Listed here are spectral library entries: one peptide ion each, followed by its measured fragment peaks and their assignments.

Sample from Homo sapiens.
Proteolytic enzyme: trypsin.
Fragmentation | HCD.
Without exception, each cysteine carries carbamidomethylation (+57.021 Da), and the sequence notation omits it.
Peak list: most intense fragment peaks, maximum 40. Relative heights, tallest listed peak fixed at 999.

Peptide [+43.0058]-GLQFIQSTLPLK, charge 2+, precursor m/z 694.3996
120.081 368 imm F
123.081 435
129.102 109 y1-H2O
133.086 249
136.076 111
147.113 312 y1
155.107 214
169.086 257
171.113 110
183.149 116
214.118 655 b2
231.145 252
242.150 130 int. LQ
245.129 94
267.158 136
299.172 248
316.165 305
325.187 286
342.176 800 b3
353.182 244
357.249 999 y3
381.188 254
385.062 398
415.234 298
470.333 214 y4
489.242 616 b4
574.342 100
578.837 115 y10-H2O++
602.328 262 b5
658.415 515 y6
683.445 495
730.396 90 b6
769.448 326 y7-NH3
786.472 521 y7
899.558 693 y8
957.573 96
966.571 669
1046.621 643 y9
1157.654 93 y10-NH3
1174.691 103 y10
Match probability: 99%

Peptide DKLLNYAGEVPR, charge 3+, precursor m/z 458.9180
119.050 32
129.103 46
136.076 452 imm Y
141.067 21
157.134 25
158.093 19 y1-NH3
159.077 26 int. GE-CO
175.119 94 y1
183.114 21
187.072 48 int. GE
207.113 20
226.119 28 b2-H2O
233.093 26
241.069 78
244.129 26 b2
250.119 22
255.145 180 y2-NH3
272.172 166 y2
339.203 36 b3-H2O
341.218 22 int. LLN
351.696 28
357.215 34 b3
360.209 32
367.198 20
371.241 218 y3
454.229 51
470.298 47 b4
480.281 38
500.284 72 y4
539.315 38
557.305 999 y5
567.315 146 b5-NH3
584.341 120 b5
617.291 29
628.342 195 y6
634.316 22
730.369 78
747.404 123 b6
802.489 36
804.431 30
Match probability: 99%

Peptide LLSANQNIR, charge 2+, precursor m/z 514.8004
129.056 18
131.082 13 int. SA-CO
145.098 72
159.077 18 int. SA
159.114 13
173.094 73
175.120 56 y1
199.182 418 a2
201.126 14 int. LS
208.998 16
227.177 137 b2
242.116 118
260.126 43
296.199 14 b3-H2O
313.188 16
314.211 14 b3
318.137 57
327.141 40
335.700 63
341.184 41
345.227 43
402.251 39 y3
409.373 13
432.271 49
460.256 19
464.958 13
490.933 19
530.311 54 y4
627.328 16 y5-NH3
628.323 17
644.351 152 y5
670.394 414
715.393 116 y6
769.466 17
784.415 14 y7-H2O
785.396 41 y7-NH3
802.423 999 y7
812.407 17
856.496 124
915.508 70 y8
Match probability: 99%

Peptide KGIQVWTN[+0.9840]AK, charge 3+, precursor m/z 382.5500
129.103 194 y1-H2O
130.066 371
130.086 48 y1-NH3
132.081 47
147.113 110 y1
159.092 725 imm W
167.105 153
170.060 51
187.087 214
200.140 196 y2-H2O
214.137 123 b4++
217.083 58 int. TN[+0.9840]
218.150 586 y2
239.090 999
239.162 539
241.160 69
297.156 65
299.172 54 int. GIQ
299.209 141 b3
302.143 204 y5-NH3++
310.656 109 y5++
316.235 220
333.178 156 y3
342.715 61
365.219 143
366.215 89
386.136 47
410.241 420 b4-NH3
427.267 498 b4
434.226 957 y4
491.273 68
498.341 106 a5
499.787 206
508.324 52 b5-H2O
509.311 246 b5-NH3
526.336 641 b5
602.295 79 y5-H2O
620.305 954 y5
719.375 132 y6
781.423 52
Match probability: 99%

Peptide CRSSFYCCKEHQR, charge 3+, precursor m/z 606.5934
110.072 136 imm H
120.081 229 imm F
129.102 610
133.043 770 a1
136.076 999 imm Y
151.730 367
175.119 592 y1
220.622 109 y3++
289.133 166 int. CK
300.112 109 b2-NH3
303.178 376 y2
349.191 149 y5++
429.206 243 y6++
440.236 739 y3
491.201 161 b4
509.221 217 y7++
569.280 935 y4
576.256 536
590.752 125 y8++
595.244 155
600.591 244 prec-H2O+++
600.919 826 prec-NH3+++
610.277 166 a5
638.272 895 b5
680.768 146 b10-H2O++
689.772 250 b10++
697.375 496 y5
751.314 107 y11++
751.822 134 y11++ isotope
758.302 191 b11++
773.333 192
801.334 660 b6
822.332 134 b12++
831.337 115
857.405 537 y6
870.353 139
961.372 278 b7
1017.436 304 y7
1093.399 108 a8
1121.391 188 b8
Match probability: 99%